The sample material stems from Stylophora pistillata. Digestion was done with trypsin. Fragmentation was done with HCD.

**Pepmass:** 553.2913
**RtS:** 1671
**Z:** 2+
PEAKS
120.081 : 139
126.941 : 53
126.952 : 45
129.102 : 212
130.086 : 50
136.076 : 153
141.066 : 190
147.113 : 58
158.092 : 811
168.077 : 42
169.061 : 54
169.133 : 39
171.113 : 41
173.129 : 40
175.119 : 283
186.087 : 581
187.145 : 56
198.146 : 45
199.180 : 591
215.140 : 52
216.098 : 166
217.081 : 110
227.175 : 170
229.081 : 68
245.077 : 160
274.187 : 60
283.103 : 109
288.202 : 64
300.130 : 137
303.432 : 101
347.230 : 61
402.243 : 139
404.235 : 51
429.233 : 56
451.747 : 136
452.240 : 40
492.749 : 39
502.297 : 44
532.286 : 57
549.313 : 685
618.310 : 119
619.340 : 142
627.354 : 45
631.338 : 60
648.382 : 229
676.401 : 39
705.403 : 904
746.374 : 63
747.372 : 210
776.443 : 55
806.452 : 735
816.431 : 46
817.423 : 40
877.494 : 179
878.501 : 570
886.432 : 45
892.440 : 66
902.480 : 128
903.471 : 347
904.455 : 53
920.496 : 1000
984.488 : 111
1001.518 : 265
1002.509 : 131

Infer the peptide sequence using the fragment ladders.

The neutral mass is 1104.568 Da for the 2+ precursor at m/z 553.2913.

The y ladder begins at 19.018 (water plus a proton) and is read from the C-terminus:
y1 175.119: +156.101 = R
y2 288.202: +113.083 = L/I
y3 402.243: +114.041 = N
y4 549.313: +147.070 = F
y5 648.382: +99.069 = V
y6 705.403: +57.021 = G
y7 806.452: +101.049 = T
y8 920.496: +114.044 = N
Remainder from the last y ion to MH+: 185.08 = a gap (could be A + N, or G + Q, in either order)

b series, read from the N-terminus, beginning at a proton (1.007):
b2 186.087: +185.080 = a gap (could be A + N, or G + Q, in either order)
b3 300.130: +114.043 = N

From these steps alone: {185.080}NTGVFNLR. Read L as L or I.

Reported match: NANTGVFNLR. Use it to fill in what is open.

The gap of 185.080 is NA, calculated 185.080.
Total: 1104.568 Da calculated, 1104.568 Da from the precursor.

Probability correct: 99%
Labelled peaks: {"175.119": "y_1", "288.202": "y_2", "402.243": "y_3", "549.313": "y_4", "648.382": "y_5", "705.403": "y_6", "806.452": "y_7", "920.496": "y_8", "186.087": "b_2", "300.130": "b_3", "532.286": "y_4-NH3", "902.480": "y_8-H2O", "903.471": "y_8-NH3", "451.747": "y_8-H2O^2", "452.240": "y_8-NH3^2", "168.077": "b_2-H2O", "169.061": "b_2-NH3", "283.103": "b_3-NH3", "158.092": "a_2", "216.098": "int NT", "120.081": "F immonium"}